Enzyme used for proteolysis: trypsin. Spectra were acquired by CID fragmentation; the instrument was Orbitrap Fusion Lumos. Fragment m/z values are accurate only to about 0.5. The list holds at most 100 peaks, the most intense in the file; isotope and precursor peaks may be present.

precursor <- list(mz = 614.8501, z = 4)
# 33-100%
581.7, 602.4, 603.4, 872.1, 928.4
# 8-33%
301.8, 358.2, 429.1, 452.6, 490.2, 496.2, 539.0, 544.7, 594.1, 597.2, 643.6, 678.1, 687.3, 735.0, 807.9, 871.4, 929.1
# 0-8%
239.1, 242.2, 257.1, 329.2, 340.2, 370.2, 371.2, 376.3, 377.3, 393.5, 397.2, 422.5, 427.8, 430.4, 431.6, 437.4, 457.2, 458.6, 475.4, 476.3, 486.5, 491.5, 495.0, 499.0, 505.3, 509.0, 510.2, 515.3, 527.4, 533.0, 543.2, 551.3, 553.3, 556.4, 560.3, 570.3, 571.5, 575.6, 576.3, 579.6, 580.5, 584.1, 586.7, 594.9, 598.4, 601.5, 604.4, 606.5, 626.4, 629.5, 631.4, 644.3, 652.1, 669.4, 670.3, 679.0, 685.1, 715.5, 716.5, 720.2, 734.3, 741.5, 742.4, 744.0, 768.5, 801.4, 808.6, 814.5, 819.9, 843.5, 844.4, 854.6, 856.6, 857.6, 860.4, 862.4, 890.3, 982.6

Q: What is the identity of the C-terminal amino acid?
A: Lysine, written K.

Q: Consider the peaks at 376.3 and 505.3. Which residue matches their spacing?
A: The spacing comes out at 129.0. That corresponds to glutamate (E), residue mass 129.0.

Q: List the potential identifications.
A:
  [+229.1629]-VHTFAAC[+57.0215]AVVSLQQLPEK[+229.1629] (very strong, 99%)

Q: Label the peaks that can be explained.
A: y3²⁺ (301.8); y1 (376.3); y1 M+1 (377.3); b6²⁺ (429.1); y2 (505.3); b8²⁺ (544.7); b9²⁺ (594.1); y3 (602.4); y3 M+1 (603.4); b10²⁺ (643.6); b11-H2O²⁺ (678.1); b11²⁺ (687.3); y4 (715.5); y4 M+1 (716.5); b13²⁺ (807.9); y5 (843.5); b6 (856.6); b6 M+1 (857.6); b14²⁺ (871.4); y14²⁺ (872.1); b15²⁺ (928.4)

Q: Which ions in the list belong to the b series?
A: b6, b8, b9, b10, b11, b13, b14 and b15.

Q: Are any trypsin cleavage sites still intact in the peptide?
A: No missed sites.

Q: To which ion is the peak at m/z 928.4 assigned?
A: At m/z 928.4 the ion is b15²⁺, which denotes the first 15 residues (VHTFAACAVVSLQQL), charge 2+.

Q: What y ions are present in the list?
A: y1, y2, y3, y4, y5 and y14.